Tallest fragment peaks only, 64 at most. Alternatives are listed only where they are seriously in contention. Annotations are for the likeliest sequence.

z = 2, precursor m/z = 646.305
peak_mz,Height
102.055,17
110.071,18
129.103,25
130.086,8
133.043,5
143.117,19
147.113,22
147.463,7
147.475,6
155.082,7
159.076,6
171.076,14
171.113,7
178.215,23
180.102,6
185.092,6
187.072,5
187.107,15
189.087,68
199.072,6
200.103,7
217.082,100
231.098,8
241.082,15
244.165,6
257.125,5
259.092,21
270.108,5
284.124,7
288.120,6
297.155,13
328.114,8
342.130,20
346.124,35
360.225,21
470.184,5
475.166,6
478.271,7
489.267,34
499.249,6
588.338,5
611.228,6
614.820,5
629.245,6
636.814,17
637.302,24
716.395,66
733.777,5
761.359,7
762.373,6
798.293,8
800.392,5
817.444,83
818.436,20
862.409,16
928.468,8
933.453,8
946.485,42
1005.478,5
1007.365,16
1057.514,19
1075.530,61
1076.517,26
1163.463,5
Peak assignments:
  147.113 y1
  360.225 y3
  489.267 y4
  588.338 y5
  716.395 y7
  817.444 y8
  946.485 y9
  1075.530 y10
  217.082 b2
  346.124 b3
  475.166 b4
  129.103 y1-H2O
  130.086 y1-NH3
  928.468 y9-H2O
  1057.514 y10-H2O
  199.072 b2-H2O
  328.114 b3-H2O
  629.245 b6-H2O
  189.087 a2
  637.302 parent-H2O²⁺
  231.098 internal ET
  241.082 internal EE-H2O
  259.092 internal EE
  102.055 immonium E
  818.436 y8 iso1
  1076.517 y10 iso1
Best candidate: SEEETAGVENVK - 99%
Mods: none | Intensity explained: 69% | Bond coverage: 8 of 11

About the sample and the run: Sample conditions: run type: standard; material: synthetic tryptic peptide pool. Recorded with HCD fragmentation (instrument: Orbitrap Fusion ETD). The sample consists of synthetic peptides.